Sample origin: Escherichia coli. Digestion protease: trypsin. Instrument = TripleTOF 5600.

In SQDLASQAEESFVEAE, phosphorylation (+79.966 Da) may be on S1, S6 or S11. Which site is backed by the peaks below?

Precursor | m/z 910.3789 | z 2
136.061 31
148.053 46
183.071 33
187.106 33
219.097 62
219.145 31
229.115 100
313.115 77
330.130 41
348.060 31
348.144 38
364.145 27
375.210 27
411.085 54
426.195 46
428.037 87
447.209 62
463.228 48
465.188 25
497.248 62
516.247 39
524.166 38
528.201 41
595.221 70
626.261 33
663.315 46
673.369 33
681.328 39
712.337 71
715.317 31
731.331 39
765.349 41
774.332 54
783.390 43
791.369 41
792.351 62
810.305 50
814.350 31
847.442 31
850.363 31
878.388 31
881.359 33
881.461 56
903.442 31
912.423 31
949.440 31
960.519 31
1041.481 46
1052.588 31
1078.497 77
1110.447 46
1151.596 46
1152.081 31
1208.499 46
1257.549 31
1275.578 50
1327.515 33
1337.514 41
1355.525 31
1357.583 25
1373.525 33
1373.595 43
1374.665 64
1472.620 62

Site = S1; peptide = S(+79.97)QDLASQAEESFVEAE. The ions b3 at 411.085, b4 at 524.166 and b5 at 595.221 fit S1 and not S6. There is a fit between b3 at 411.085, b5 at 595.221 and b7 at 810.305 and S1, and none between b3 at 411.085, b5 at 595.221 and b7 at 810.305 and S11.

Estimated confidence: 98%
Annotation:
y2	219.097
b3-H3PO4	313.115
y3-H2O	330.130
y3	348.144
b3	411.085
b4-H3PO4	426.195
y4	447.209
b4	524.166
b5	595.221
b7-H3PO4	712.337
y7-H2O	792.351
b7	810.305
b9-H3PO4	912.423
y11-NH3	1208.499
b12-H2O	1355.525
b12	1373.525
b13	1472.620